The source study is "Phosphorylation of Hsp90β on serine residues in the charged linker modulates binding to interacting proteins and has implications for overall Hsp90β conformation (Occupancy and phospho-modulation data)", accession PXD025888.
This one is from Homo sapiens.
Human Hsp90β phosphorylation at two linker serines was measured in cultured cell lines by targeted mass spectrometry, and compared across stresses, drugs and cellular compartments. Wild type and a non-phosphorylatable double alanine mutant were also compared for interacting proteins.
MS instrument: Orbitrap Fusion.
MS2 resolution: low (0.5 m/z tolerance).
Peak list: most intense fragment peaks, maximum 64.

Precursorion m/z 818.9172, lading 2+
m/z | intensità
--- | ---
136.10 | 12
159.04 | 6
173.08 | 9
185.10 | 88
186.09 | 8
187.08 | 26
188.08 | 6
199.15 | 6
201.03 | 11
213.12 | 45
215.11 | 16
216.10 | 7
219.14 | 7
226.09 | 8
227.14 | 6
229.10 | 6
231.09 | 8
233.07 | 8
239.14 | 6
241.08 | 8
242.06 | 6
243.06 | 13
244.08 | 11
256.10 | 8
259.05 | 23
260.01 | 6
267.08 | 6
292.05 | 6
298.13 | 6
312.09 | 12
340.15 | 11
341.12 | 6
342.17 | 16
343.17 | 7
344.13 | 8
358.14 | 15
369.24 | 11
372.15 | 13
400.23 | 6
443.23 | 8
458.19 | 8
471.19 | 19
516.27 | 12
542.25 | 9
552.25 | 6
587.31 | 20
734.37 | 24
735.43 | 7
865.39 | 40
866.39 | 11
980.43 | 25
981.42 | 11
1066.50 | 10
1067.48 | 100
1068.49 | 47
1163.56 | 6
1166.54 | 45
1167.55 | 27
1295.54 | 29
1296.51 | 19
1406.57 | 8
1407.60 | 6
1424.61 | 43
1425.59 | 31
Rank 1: VIEEVSDMFAFIAR(+10.01), probability 0.99
Chemical formula: C68[13C]6H115N13[15N]4O22S | Error: -0.5 ppm | Backbone bonds with an ion: 11 of 13 | From protein: Prolyl endopeptidase (PREP, P48147) | Protein positions: 689-702 | Protein's organism: Homo sapiens
Marked peaks: 1067.48 y9, 185.10 y1 or a2, 1068.49 y9 isotope, 213.12 b2, 1166.54 y10, 1424.61 y12, 865.39 y7, 1425.59 y12 isotope, 1295.54 y11, 1167.55 y10 isotope, 980.43 y8, 734.37 y6, 587.31 y5, 1296.51 y11 isotope, 471.19 b4, 342.17 b3, 516.27 y4, 866.39 y7 isotope, 369.24 y3, 981.42 y8 isotope, 542.25 a5, 1406.57 y12-H2O, 443.23 a4, 256.10 y2, 735.43 y6 isotope, 239.14 y2-NH3, 552.25 b5-H2O